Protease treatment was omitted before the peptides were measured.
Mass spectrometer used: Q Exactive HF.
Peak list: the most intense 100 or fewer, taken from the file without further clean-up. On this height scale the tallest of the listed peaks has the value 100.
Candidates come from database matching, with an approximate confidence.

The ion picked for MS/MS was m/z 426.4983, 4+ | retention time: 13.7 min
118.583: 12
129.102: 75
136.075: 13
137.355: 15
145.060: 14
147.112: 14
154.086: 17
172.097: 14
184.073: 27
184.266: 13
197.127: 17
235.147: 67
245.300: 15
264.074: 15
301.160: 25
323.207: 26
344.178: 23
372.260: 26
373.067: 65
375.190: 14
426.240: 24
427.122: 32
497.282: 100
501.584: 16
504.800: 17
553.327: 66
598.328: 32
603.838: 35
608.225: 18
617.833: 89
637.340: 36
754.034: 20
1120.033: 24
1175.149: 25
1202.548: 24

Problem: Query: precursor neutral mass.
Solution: By the relation M = (m/z − 1.00728) × 4, M is 1701.964 Da.

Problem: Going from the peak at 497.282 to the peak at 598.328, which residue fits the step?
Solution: The gap equals 101.046 and corresponds to threonine (T), which has a residue mass of 101.048.

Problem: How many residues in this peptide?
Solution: 16 residues long.

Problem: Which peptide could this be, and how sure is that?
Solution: SGRPVTPPRTANPPKK
Confidence: 99%
Other candidates: nothing close

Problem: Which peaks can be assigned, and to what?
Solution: 147.112: y1 | 372.260: y3 | 504.800: y9++ | 553.327: y10++ | 145.060: b2 | 301.160: b3 | 497.282: b5 | 598.328: b6 | 617.833: b12++ | 129.102: y1-H2O | 323.207: internal PPK | 637.340: internal PPRTAN

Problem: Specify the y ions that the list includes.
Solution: y1, y3, y9 and y10.

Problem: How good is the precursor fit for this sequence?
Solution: Theory gives m/z 426.4982; the error is then +0.2 ppm.

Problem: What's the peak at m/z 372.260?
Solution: At m/z 372.260 the ion is y3, which denotes the last 3 residues (PKK), charge 1+.

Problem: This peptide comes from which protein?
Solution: Serine/threonine-protein phosphatase PP1-beta catalytic subunit (PPP1CB, P62140), residues 311 to 326.